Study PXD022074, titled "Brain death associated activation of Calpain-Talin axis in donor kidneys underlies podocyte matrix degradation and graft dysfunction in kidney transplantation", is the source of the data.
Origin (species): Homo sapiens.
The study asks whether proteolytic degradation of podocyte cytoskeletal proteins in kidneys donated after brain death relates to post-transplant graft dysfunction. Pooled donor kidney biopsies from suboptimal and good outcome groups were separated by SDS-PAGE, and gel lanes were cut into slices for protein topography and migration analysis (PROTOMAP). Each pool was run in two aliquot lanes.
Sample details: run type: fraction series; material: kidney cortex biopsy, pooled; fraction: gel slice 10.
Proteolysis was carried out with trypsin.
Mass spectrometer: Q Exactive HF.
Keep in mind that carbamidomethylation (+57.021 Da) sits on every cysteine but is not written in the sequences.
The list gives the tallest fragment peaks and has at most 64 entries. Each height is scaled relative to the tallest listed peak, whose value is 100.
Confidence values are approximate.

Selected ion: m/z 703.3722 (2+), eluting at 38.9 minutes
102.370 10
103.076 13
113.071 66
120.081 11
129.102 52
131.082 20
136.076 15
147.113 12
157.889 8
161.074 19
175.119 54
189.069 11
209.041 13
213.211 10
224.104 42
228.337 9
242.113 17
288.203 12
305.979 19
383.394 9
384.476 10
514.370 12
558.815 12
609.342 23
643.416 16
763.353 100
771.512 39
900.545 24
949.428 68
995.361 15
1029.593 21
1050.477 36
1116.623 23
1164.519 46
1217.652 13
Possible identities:
* GMTSEEKEILIR | 99%
Modified residues: none
Chemical formula: C59H104N16O21S
Precursor error: +1.1 ppm
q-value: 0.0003
Protein: Periostin (POSTN, Q15063)
Order taken from the database: G1-M2
Fragment assignments: 161.074 a2, 175.119 y1, 189.069 b2, 288.203 y2, 514.370 y4, 558.815 y9²⁺, 609.342 y10²⁺, 643.416 y5, 771.512 y6, 900.545 y7, 1029.593 y8, 1116.623 y9